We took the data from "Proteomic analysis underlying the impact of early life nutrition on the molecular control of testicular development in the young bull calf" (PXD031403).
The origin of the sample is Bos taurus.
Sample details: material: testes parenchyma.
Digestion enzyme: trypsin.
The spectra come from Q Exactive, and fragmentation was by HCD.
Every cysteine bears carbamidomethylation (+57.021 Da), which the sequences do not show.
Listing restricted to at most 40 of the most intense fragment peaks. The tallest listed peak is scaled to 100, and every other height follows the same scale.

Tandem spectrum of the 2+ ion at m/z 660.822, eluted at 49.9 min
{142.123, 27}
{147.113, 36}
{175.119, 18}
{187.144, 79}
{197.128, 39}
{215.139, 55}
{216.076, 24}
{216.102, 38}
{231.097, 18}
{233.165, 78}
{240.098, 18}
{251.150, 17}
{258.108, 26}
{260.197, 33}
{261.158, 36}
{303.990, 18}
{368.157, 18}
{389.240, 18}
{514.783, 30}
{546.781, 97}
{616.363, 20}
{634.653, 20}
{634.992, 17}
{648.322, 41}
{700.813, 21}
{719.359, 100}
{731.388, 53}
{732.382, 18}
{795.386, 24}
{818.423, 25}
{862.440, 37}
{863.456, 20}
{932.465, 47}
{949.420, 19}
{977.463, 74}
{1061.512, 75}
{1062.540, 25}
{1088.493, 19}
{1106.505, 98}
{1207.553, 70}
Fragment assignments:
147.113  y1 +K
260.197  y2 +L
389.240  y3 +E
616.363  y5 +QV
731.388  y6 +D
862.440  y7 +M
977.463  y8 +D
1106.505  y9 +E
1207.553  y10 +T
215.139  b2 +IT
1088.493  y9-H2O
197.128  b2-H2O
187.144  a2
231.097  internal TE
Top candidate: ITEDMDQVELK
Assignment confidence: firm, 99%
Runners-up: none
Modifications: none | Formula: C55H93N13O22S | Calculated mass: 1319.6279 Da | Intensity explained: 42% | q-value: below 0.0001 | From protein: DnaJ heat shock protein family (Hsp40) member A4 (DNAJA4, F1N6Q0) | Neutral mass: 1319.629 Da | Residues the ladder does not order: Q7-V8
Likely interfering peptide: FLENVAAAETEK [z=2] - b2 261.158, y6 648.322, y7 719.359, y8 818.423, y9 932.465, y10 1061.512